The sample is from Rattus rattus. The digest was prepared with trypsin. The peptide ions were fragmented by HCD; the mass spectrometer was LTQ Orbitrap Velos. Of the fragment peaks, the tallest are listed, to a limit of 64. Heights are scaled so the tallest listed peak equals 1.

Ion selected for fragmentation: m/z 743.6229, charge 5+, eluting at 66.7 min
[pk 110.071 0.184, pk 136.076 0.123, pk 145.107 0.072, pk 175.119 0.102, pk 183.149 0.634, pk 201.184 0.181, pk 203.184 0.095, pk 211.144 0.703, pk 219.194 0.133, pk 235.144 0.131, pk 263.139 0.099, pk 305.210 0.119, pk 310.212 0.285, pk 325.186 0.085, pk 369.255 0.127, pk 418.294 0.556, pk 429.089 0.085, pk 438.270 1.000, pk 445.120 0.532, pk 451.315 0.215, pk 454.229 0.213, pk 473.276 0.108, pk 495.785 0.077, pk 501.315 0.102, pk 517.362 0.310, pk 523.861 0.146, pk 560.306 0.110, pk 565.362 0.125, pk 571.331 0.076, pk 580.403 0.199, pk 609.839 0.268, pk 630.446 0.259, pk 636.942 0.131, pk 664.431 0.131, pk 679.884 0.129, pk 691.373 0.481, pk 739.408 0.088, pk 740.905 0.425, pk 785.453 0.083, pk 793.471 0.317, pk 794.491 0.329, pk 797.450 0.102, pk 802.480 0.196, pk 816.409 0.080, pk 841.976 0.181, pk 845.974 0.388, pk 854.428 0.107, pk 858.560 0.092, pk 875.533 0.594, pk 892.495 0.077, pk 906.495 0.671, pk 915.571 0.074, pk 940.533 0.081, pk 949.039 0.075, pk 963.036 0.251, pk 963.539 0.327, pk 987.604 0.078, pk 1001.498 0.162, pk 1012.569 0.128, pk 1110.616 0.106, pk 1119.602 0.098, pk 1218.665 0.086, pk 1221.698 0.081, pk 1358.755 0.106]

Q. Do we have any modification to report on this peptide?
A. Yes, it is modified: an iTRAQ 8-plex tag on the N-terminus and an iTRAQ 8-plex tag on K24.

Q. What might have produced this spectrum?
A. [iTRAQ8plex]-IVLLDESFHPLNELVPLVYVEDPK[iTRAQ8plex]GNR
Confidence: 90%

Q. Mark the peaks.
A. 110.071 -> Imm-H; 136.076 -> Imm-Y; 175.119 -> y1; 183.149 -> PL-CO internal; 211.144 -> PL internal; 235.144 -> VY-CO internal; 263.139 -> VY internal; 305.210 -> intact tag; 310.212 -> LVP internal; 325.186 -> PLN internal; 418.294 -> b1; 438.270 -> y5++; 454.229 -> PLNE internal; 473.276 -> PLVY internal; 495.785 -> y6++; 517.362 -> b2; 560.306 -> y7++; 609.839 -> y8++; 630.446 -> b3; 679.884 -> b9++; 691.373 -> y9++; 740.905 -> y10++; 797.450 -> y11++; 841.976 -> b12++; 845.974 -> y12++; 858.560 -> b5; 875.533 -> y5; 906.495 -> b13++; 963.036 -> b14++; 963.539 -> b14++ isotope; 987.604 -> b6; 1012.569 -> b15++; 1119.602 -> y7; 1218.665 -> y8; 1221.698 -> b8; 1358.755 -> b9

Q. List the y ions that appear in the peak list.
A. y1, y5, y6, y7, y8, y9, y10, y11 and y12.